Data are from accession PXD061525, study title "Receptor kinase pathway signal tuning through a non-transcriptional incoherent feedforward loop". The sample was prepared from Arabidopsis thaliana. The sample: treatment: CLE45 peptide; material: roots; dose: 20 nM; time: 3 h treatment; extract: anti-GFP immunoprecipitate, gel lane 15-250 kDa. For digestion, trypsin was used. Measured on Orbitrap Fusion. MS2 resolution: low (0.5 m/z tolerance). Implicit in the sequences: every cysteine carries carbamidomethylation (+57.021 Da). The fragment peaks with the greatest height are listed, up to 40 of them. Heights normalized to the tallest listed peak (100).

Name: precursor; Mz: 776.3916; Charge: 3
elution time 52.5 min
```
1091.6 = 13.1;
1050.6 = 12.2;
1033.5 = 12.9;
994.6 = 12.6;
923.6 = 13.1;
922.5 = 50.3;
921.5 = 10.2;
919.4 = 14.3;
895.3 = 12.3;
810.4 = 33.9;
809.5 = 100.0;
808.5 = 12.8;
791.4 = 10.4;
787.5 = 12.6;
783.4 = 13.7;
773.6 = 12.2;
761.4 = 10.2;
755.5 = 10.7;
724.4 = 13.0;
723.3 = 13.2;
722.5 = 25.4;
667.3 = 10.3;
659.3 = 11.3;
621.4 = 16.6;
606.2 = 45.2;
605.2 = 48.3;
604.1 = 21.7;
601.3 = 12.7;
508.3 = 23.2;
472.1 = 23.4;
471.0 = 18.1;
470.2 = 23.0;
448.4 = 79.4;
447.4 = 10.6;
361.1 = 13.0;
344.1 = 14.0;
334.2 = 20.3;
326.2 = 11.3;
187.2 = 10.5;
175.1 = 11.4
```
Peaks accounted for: y(1) (175.1), y(2) (361.1), y(3) (508.3), y(4) (621.4), y(5) (722.5), y(6) (809.5), y(7) (922.5), y(8) (1050.6), b(3) (344.1), b(9) (1033.5), y(6)-H2O (791.4), b(3)-H2O (326.2), b(6)-H2O (659.3), a(2) (187.2), y(5)+i (723.3), y(6)+i (810.4), y(7)+i (923.6)
Peptide call: LTELGYQLDDEQLSTIFWR (99%)
Modified residues: none | Formula: C106H159N25O34 | Calculated mass: 2326.1481 Da | Mass error: +2.1 ppm | Explained intensity: 45%